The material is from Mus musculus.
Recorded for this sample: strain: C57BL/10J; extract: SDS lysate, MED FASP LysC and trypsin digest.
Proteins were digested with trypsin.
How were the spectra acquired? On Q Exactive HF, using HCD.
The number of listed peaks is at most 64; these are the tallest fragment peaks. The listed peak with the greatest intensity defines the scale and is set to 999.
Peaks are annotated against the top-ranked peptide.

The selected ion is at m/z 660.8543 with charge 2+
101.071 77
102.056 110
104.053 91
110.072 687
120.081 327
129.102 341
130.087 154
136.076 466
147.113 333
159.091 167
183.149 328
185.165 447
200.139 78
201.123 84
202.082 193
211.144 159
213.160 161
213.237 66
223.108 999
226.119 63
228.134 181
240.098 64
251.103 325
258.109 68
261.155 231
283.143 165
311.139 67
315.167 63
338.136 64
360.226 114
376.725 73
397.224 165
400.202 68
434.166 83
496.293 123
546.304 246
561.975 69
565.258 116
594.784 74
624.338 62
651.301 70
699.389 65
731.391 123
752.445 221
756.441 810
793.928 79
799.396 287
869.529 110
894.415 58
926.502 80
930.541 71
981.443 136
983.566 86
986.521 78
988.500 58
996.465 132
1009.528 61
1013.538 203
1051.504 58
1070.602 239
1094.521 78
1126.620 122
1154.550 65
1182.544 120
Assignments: y1 at 147.113, y2 at 261.155, y3 at 360.226, y4 at 546.304, y6 at 756.441, y7 at 869.529, y8 at 983.566, y9 at 1070.602, b2 at 251.103, b3 at 338.136, b5 at 565.258, y1-18 at 129.102, y1-17 at 130.087, b4-18 at 434.166, a2 at 223.108, internal LP-28 at 183.149, internal NL-28 at 200.139, internal SN at 202.082, internal LP at 211.144, internal NL at 228.134, internal SNL at 315.167, internal PIW at 397.224, internal PIWV at 496.293, Y immonium at 136.076, W immonium at 159.091
Call: SYSNLPIWVNK
Conf.: high
Mods: none
Formula: C62H93N15O17
Theoretical neutral mass: 1319.6874 Da
Precursor mass error: +5.0 ppm
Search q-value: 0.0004
Protein: Cytoplasmic dynein 1 heavy chain 1 (Dync1h1, Q9JHU4)
Neutral mass: 1319.694 Da
Termini: one end was not made by the enzyme
Order taken from the database: S1-Y2, P6-I7